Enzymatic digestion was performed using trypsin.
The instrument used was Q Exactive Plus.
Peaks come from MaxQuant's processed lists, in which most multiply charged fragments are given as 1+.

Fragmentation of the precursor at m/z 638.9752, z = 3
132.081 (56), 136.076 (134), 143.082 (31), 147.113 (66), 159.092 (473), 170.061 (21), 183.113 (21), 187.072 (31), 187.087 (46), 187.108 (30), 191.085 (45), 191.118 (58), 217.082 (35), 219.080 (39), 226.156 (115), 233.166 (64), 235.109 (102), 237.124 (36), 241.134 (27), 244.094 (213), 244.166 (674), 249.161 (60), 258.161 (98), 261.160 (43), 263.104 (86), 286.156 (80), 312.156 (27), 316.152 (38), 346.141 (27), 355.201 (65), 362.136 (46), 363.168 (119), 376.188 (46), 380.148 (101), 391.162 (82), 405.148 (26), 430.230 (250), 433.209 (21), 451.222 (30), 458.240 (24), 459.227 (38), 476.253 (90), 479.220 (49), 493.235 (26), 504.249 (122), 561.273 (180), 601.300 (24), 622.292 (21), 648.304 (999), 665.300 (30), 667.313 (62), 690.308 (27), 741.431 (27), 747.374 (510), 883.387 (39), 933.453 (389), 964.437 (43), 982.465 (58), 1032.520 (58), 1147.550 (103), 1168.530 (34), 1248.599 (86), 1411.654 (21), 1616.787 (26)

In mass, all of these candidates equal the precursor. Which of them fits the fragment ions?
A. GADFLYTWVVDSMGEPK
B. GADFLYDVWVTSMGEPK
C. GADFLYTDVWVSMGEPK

GADFLYTDVWVSMGEPK, candidate C. b and y ions that find a matching peak: 13 for A, 12 for B and 18 for C.

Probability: 0.90
Peak identities: 147.113 [y1]; 244.166 [y2]; 187.108 [y3 2+]; 430.230 [y4]; 561.273 [y5]; 648.304 [y6]; 747.374 [y7]; 933.453 [y8]; 1032.520 [y9]; 1147.550 [y10]; 1248.599 [y11]; 1411.654 [y12]; 244.094 [b3]; 391.162 [b4]; 504.249 [b5]; 667.313 [b6]; 883.387 [b8]; 1168.530 [b10]; 226.156 [y2-H2O]; 355.201 [y3-H2O]; 964.437 [b9-H2O]; 363.168 [a4]; 476.253 [a5]; 187.072 [internal AD]; 191.085 [internal SM-CO]; 217.082 [internal TD]; 219.080 [internal SM]; 233.166 [internal FL-CO]; 235.109 [internal DF-CO]; 258.161 [internal VW-CO]; 261.160 [internal FL]; 263.104 [internal DF]; 286.156 [internal VW]; 316.152 [internal TDV]; 362.136 [internal YTD-H2O]; 376.188 [internal DFL]; 380.148 [internal YTD]; 405.148 [internal SMGE]; 479.220 [internal YTDV]; 493.235 [internal LYTD]; 136.076 [imm Y]; 159.092 [imm W]